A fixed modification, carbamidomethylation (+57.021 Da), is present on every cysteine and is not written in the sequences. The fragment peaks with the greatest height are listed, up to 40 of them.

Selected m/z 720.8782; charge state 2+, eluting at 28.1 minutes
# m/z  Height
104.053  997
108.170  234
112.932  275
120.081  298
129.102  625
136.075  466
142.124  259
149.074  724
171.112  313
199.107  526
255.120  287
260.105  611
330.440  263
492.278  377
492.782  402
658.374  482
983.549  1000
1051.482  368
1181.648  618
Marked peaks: 983.549 y8 | 492.278 y8(2+) | 1181.648 y10 | 260.105 b2 | 104.053 immonium M | 492.782 y8(2+) isotope
Proposed peptide: MQPTPIDLQLER
Assignment confidence: toss-up

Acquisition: Organism of origin: Anncaliia algerae. The sample: material: purified polar tubes from germinated spores; extract: sequential extract: 2.5% SDS, then 2.5% SDS with 100 mM DTT. The enzyme used for digestion was trypsin. Spectra were recorded on Q Exactive HF using HCD fragmentation.